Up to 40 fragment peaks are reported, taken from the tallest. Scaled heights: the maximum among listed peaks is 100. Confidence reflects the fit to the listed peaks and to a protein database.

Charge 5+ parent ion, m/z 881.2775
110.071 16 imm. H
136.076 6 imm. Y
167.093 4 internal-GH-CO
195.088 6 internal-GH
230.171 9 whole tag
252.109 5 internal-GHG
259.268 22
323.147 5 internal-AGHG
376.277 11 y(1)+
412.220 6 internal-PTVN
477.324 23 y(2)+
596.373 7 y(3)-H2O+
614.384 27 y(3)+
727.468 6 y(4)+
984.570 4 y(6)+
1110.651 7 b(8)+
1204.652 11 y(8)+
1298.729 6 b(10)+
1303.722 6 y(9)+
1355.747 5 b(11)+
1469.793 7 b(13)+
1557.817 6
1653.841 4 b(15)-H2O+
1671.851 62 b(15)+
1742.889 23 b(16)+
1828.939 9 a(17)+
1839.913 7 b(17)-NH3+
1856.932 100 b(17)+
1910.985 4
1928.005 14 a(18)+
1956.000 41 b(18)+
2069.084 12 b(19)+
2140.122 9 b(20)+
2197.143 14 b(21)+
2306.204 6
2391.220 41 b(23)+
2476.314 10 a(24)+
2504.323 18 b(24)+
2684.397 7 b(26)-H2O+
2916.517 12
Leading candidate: (tmt)-IGRPSELQTSGGGSDANVIAGHGIPTVNLAVGYEQIHTK(tmt)
Confidence: 99%
Elemental formula: C186[13C]8H315N53[15N]2O61
Calculated mass: 4401.3447 Da
Error: +1.5 ppm
Bond coverage: 20 of 38
Source protein: Uncharacterized protein YqjE (yqjE, P54542)
Neutral mass: 4401.351 Da
Order not fixed by the main ion series: I1-Q8, T9-S10, S14-D15, H22-G23, P25-A30, G32-Y33, E34-Q35

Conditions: The biological source of the sample is Bacillus subtilis PY79. Sample conditions: strain: PY79; material: mature spores; extract: high pH reversed-phase peptide fraction; fraction: 5. Protease used: trypsin. Note that the instrument was Orbitrap Fusion.